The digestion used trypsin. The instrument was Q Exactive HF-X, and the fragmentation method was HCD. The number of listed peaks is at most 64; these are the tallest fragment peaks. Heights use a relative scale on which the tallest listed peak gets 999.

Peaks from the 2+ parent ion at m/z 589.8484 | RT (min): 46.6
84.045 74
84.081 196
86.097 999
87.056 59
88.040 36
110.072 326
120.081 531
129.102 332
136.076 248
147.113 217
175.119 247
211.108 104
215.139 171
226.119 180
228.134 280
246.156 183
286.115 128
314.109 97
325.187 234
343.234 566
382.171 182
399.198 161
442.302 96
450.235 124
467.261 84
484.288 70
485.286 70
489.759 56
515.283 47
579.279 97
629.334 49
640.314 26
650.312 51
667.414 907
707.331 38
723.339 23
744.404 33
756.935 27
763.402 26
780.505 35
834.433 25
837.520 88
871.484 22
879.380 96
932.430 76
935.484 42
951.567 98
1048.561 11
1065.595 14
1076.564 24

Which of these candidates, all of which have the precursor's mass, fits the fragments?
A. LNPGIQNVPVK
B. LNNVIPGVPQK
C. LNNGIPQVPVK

Option: C; peptide: LNNGIPQVPVK.

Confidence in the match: 99%
Peak identities:
147.113  y1+
343.234  y3+
442.302  y4+
667.414  y6+
780.505  y7+
837.520  y8+
951.567  y9+
228.134  b2+
399.198  b4+
129.102  y1-H2O+
211.108  b2-NH3+
382.171  b4-NH3+
226.119  int(PQ)
286.115  int(NNG)
325.187  int(PQV)
84.045  immonium Q-NH3
84.081  immonium K-NH3
86.097  immonium L/I
87.056  immonium N